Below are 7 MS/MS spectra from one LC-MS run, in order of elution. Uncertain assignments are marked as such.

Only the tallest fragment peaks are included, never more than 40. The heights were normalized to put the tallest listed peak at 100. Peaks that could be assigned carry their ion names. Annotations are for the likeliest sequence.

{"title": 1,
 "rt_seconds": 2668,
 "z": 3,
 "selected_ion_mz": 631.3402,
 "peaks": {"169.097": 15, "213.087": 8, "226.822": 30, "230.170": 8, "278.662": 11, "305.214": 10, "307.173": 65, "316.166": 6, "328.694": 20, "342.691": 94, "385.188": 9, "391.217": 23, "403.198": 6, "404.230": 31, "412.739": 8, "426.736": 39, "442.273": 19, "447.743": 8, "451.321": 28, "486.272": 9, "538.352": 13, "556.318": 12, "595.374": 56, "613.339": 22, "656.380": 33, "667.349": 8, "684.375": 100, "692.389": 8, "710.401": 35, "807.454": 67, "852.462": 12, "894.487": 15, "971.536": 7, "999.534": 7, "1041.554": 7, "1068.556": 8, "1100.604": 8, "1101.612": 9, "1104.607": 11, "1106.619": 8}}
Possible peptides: no reliable match
Part of the spectrum fits: (+304.21)-HNGAPAFSPDGSK(+304.21), 3+, precursor 631.67. Ions: y1+ 451.321, y2+ 538.352, b2+ 556.318, y3+ 595.374, b3+ 613.339, b4+ 684.375, y4+ 710.401, y5+ 807.454, b6+ 852.462, y6+ 894.487, b7+ 999.534, y7+ 1041.554

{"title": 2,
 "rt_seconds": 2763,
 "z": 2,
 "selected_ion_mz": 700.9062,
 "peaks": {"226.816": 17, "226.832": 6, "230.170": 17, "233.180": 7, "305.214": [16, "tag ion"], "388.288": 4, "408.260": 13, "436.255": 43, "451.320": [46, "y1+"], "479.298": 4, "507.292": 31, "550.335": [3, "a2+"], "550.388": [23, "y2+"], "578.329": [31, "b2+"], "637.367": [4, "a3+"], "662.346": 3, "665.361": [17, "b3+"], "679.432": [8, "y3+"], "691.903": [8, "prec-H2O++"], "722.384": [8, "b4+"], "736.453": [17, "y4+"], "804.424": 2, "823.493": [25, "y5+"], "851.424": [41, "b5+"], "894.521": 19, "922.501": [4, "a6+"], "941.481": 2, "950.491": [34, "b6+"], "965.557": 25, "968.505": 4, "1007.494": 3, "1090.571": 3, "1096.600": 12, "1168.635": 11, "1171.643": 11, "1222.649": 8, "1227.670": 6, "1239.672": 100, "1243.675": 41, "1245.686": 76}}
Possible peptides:
* (+304.21)-SWSGEVK(+304.21) [30%]
* (+304.21)-SWSEGVK(+304.21) [5%]
* something else [65%]
The order of two neighbouring residues is in doubt.

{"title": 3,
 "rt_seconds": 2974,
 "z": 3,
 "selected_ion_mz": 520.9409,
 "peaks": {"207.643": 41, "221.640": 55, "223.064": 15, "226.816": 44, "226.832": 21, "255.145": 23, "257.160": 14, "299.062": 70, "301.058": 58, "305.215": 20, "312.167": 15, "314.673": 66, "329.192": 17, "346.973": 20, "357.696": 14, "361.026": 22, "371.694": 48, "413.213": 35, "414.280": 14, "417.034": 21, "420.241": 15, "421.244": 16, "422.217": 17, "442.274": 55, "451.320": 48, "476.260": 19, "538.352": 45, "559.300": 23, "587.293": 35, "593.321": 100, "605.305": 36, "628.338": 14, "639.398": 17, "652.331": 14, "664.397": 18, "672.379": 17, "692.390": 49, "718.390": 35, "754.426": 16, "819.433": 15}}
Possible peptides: no peptide assigned

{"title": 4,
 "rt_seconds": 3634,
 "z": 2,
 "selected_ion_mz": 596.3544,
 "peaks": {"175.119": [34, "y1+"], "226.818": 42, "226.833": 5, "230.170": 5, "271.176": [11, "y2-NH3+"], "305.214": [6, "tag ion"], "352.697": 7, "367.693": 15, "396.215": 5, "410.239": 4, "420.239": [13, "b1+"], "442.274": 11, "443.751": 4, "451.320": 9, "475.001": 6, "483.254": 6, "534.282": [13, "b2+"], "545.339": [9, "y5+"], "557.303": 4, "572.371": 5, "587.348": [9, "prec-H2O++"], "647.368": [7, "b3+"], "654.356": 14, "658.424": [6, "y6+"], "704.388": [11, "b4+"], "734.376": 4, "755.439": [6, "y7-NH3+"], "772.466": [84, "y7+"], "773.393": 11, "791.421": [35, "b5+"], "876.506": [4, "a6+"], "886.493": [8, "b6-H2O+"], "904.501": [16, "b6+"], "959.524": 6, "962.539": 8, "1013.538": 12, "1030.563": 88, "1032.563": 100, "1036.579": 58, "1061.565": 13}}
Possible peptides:
* (+304.21)-DNLGSIIR [98%]

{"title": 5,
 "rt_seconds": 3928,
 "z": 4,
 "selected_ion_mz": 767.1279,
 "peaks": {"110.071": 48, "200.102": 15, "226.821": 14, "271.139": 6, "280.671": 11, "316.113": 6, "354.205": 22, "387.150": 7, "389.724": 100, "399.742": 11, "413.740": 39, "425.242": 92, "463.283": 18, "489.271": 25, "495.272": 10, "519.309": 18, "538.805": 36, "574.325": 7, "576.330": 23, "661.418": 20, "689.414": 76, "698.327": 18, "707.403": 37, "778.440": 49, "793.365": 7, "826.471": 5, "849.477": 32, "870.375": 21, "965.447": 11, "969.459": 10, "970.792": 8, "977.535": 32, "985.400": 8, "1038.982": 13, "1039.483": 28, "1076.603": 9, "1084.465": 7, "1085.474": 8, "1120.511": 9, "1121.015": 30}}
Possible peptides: none found

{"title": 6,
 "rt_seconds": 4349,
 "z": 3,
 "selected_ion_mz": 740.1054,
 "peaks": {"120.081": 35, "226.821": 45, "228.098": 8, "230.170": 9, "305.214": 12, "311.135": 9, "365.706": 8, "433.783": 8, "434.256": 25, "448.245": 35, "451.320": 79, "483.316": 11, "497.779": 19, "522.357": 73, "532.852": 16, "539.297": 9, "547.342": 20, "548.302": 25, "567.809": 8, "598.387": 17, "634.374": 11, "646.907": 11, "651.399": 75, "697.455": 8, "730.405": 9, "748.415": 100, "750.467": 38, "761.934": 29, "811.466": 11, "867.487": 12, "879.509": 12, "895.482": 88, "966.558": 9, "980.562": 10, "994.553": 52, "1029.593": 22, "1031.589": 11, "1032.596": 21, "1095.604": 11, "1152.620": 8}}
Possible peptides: unassigned
Part of the spectrum fits: (+304.21)-ELSNFVTGSTEVEAK(+304.21), 3+, precursor 740.41. Ions: y1+ 451.320, y2+ 522.357, b2+ 547.342, b3+ 634.374, y3+ 651.399, b4+ 748.415, y4+ 750.467, y5+ 879.509, b5+ 895.482, y6+ 980.562, b6+ 994.553, b7+ 1095.604, b8+ 1152.620

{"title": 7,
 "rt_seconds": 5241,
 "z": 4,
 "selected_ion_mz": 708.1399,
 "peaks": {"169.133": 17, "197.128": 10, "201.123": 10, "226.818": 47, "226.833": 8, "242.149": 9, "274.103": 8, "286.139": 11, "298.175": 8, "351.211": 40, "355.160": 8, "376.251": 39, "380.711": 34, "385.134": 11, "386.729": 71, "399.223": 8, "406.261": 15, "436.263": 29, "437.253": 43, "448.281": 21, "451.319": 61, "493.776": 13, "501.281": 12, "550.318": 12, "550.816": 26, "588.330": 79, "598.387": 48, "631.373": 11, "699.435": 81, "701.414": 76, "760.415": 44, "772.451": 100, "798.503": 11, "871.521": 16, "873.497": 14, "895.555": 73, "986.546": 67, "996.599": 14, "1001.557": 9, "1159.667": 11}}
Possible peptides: no reliable match

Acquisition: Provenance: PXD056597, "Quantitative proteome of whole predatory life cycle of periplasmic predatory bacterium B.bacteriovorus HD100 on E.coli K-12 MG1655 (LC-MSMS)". Sample from Bdellovibrio bacteriovorus HD100. Sample conditions: strain: HD100 and K-12 MG1655; material: cell pellet; genotype: wild type; medium: Ca/HEPES buffer. The protease used was trypsin. Instrument for these spectra: Orbitrap Fusion Lumos.